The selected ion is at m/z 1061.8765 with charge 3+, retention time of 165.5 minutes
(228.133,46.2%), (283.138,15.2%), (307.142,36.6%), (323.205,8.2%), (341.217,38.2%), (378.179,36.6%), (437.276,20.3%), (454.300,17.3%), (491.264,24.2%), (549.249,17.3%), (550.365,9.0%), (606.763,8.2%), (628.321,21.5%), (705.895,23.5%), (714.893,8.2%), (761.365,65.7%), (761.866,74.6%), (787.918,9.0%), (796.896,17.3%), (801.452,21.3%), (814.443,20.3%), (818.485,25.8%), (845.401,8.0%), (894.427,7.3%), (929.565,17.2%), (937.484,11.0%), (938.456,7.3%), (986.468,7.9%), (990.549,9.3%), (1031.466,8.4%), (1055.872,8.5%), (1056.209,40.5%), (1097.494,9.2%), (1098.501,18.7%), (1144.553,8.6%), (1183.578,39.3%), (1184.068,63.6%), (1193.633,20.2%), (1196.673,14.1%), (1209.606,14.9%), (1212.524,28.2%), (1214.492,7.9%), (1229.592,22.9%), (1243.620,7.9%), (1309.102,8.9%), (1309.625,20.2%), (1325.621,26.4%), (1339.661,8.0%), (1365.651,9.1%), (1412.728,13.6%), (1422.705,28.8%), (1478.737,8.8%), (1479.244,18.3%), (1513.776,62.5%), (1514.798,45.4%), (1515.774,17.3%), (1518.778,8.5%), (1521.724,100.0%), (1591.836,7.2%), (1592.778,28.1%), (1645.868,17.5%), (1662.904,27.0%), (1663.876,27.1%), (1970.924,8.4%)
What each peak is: {"y2": 307.142, "y3": 378.179, "y4": 491.264, "y5": 628.321, "y9": 1097.494, "y9^2": 549.249, "y10": 1212.524, "y10^2": 606.763, "y11": 1325.621, "y13": 1521.724, "y13^2": 761.365, "y14": 1592.778, "y14^2": 796.896, "y18": 1970.924, "y22^2": 1183.578, "y24^2": 1309.102, "y25^2": 1365.651, "y27^2": 1478.737, "b2": 228.133, "b3": 341.217, "b4": 454.300, "b7": 818.485, "b14^2": 714.893, "b15": 1591.836, "b16": 1662.904, "b3-18": 323.205, "b4-17": 437.276, "b5-17": 550.365, "b7-17": 801.452, "b11-17": 1196.673, "b14-18^2": 705.895, "b15-17^2": 787.918, "b16-17": 1645.868, "precursor-18^3": 1055.872, "precursor-17^3": 1056.209, "int PGQ": 283.138, "y13^2 M+1": 761.866, "y27^2 M+1": 1479.244}
Rank 1: QVIILNHPGQISAGYAPVLDC(+57.02)HTAHIAC(+57.02)K
Probability: 99%
Modifications: carbamidomethylation on C21 and carbamidomethylation on C28
Intensity explained: 66%
Organism: Homo sapiens
Measured neutral mass: 3182.608 Da
Order taken from the database: Q1-V2, N6-H7, P8-I11, S12-G14, P17-V18, C21-A24, C28-K29

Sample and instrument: Sample organism: Homo sapiens. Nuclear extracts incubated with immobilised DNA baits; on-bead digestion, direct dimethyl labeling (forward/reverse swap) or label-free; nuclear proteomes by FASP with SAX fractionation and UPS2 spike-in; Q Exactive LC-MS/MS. Sample details: strain: K562; treatment: none (nuclear proteome); extract: nuclear extract, FASP digest; method: label-free, SAX fractionation; fraction: SAX pH 8. How were the ions fragmented? By HCD.